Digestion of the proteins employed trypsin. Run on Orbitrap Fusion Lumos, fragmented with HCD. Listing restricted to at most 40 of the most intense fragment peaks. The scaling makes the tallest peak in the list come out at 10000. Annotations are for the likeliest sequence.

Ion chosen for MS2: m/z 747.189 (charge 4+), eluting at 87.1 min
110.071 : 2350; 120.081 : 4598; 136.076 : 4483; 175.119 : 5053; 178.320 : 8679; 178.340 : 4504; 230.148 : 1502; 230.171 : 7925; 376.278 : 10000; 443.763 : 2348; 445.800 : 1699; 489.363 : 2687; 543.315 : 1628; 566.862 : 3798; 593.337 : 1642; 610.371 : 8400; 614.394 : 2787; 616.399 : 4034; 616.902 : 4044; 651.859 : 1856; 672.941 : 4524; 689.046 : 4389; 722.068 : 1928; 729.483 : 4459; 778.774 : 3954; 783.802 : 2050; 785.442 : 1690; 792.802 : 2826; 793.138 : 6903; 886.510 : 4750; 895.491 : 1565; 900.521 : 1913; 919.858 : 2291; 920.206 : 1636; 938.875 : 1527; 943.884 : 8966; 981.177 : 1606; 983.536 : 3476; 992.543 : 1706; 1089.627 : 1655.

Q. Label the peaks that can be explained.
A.
175.12  y1
610.37  y5
983.54  y8
651.86  y10²⁺
900.52  y20³⁺
445.80  b4²⁺
566.86  b6²⁺
616.40  b7²⁺
672.94  b8²⁺
729.48  b9²⁺
792.80  b16³⁺
120.08  F immonium
136.08  Y immonium
230.17  tag ion
616.90  b7²⁺ iso1
793.14  b16³⁺ iso1

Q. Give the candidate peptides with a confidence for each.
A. [TMT6plex]-GVFK[TMT6plex]LEVIIPERYPFEPPQIR (99%)